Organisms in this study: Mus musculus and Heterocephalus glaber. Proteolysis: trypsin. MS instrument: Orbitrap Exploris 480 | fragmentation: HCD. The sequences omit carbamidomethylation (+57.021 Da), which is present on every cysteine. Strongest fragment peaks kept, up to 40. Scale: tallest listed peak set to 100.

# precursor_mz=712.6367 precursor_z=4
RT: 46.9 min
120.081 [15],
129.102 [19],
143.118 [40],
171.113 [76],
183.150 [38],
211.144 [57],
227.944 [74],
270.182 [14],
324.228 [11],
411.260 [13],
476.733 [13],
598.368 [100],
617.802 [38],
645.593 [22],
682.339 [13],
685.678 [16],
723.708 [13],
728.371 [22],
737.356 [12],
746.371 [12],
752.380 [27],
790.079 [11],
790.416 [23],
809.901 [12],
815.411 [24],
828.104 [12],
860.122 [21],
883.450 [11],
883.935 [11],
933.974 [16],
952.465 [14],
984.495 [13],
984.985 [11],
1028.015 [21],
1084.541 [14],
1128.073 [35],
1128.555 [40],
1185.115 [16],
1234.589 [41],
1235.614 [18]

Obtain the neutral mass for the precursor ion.
The value is 2846.518 Da, the product of (m/z − 1.00728) and 4.

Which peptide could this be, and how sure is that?
AVVPLISLSTTFKQGAPGQHSGFVYSR
Confidence in the match: 99%

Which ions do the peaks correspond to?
{"imm F": 120.081, "a2": 143.118, "b2": 171.113, "int(PL-CO)": 183.150, "int(PL)": 211.144, "b3": 270.182, "int(PLI)": 324.228, "int(PLIS)": 411.260, "y8++": 476.733, "y11++": 617.802, "y19+++": 685.678, "y6": 728.371, "y14-NH3++": 737.356, "y21+++": 752.380, "y22+++": 790.079, "y22+++ iso1": 790.416, "y15++": 809.901, "y7": 815.411, "y24+++": 860.122, "y16++": 883.450, "y17++": 933.974, "y8": 952.465, "y18++": 984.495, "y19++": 1028.015, "y20++": 1084.541, "y21++": 1128.073, "y11": 1234.589}

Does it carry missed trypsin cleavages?
1 skipped, after K13.

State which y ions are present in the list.
y6, y7, y8, y11, y15, y16, y17, y18, y19, y20, y21, y22 and y24.

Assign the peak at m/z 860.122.
m/z 860.122 = y24+++; the last 24 residues (PLISLSTTFKQGAPGQHSGFVYSR), charge 3+.

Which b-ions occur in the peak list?
b2 and b3.